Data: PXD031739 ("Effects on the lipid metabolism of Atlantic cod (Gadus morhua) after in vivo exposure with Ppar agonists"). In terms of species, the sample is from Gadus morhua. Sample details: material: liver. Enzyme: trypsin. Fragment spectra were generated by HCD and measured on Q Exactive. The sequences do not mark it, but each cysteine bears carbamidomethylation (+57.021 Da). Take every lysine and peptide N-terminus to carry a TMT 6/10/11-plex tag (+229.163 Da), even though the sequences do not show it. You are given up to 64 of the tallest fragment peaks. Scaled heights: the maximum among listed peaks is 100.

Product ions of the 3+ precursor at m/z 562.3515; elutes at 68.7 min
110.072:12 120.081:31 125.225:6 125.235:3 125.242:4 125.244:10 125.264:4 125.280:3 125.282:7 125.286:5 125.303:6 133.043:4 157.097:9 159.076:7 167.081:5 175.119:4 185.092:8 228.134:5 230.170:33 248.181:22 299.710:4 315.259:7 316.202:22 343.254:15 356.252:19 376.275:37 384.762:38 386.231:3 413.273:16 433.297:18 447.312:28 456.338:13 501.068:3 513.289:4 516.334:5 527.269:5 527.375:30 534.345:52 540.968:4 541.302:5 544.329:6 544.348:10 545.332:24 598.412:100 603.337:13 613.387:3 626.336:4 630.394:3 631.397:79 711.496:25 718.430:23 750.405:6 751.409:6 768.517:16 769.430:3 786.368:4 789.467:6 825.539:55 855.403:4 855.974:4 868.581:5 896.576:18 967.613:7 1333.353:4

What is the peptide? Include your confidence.
LLAALGGAASPSAK
Estimated probability: 99%

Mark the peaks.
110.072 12 unassigned
120.081 31 unassigned
125.225 6 unassigned
125.235 3 unassigned
125.242 4 unassigned
125.244 10 unassigned
125.264 4 unassigned
125.280 3 unassigned
125.282 7 unassigned
125.286 5 unassigned
125.303 6 unassigned
133.043 4 unassigned
157.097 9 internal SP-CO
159.076 7 internal AS
167.081 5 internal SP-H2O
175.119 4 unassigned
185.092 8 internal SP
228.134 5 internal LGG
230.170 33 tag ion
248.181 22 unassigned
299.710 4 unassigned
315.259 7 a1+
316.202 22 y4++
343.254 15 b1+
356.252 19 unassigned
376.275 37 y1+
384.762 38 unassigned
386.231 3 y6-H2O++
413.273 16 unassigned
433.297 18 unassigned
447.312 28 y2+
456.338 13 b2+
501.068 3 unassigned
513.289 4 unassigned
516.334 5 y3-H2O+
527.269 5 unassigned
527.375 30 b3+
534.345 52 y3+
540.968 4 unassigned
541.302 5 unassigned
544.329 6 unassigned
544.348 10 unassigned
545.332 24 unassigned
598.412 100 b4+
603.337 13 unassigned
613.387 3 y4-H2O+
626.336 4 unassigned
630.394 3 unassigned
631.397 79 y4+
711.496 25 b5+
718.430 23 y5+
750.405 6 unassigned
751.409 6 unassigned
768.517 16 b6+
769.430 3 unassigned
786.368 4 unassigned
789.467 6 y6+
825.539 55 b7+
855.403 4 unassigned
855.974 4 unassigned
868.581 5 a8+
896.576 18 b8+
967.613 7 b9+
1333.353 4 unassigned

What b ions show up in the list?
b1, b2, b3, b4, b5, b6, b7, b8 and b9.